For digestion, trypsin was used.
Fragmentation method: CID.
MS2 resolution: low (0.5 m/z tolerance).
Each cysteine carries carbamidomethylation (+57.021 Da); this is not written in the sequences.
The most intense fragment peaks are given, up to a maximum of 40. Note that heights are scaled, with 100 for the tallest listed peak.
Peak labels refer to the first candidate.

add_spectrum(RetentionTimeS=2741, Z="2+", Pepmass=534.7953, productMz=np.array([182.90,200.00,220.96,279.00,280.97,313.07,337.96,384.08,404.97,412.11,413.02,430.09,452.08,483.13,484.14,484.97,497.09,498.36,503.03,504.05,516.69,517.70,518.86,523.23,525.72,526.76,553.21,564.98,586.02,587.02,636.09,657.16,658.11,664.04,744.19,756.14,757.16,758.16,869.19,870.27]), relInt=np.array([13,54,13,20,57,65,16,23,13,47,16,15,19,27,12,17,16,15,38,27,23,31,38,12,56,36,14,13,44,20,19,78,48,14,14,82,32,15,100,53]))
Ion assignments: [(337.96, "y2 +YR"), (484.97, "y3 +F"), (586.02, "y4 +T"), (657.16, "y5 +A"), (756.14, "y6 +V"), (869.19, "y7 +L"), (200.00, "b2 +AQ"), (313.07, "b3 +L"), (412.11, "b4 +V"), (483.13, "b5 +A"), (182.90, "b2-NH3"), (384.08, "a4"), (525.72, "parent-H2O^2"), (413.02, "b4 isotope"), (587.02, "y4 isotope"), (757.16, "y6 isotope"), (870.27, "y7 isotope")]
Best match: AQLVATFYR
How sure: 99%
Other contenders: none found
PTMs: none | Elemental formula: C50H77N13O13 | Mass error: -0.3 ppm | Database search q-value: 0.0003 | Order taken from the database: A1-Q2, Y8-R9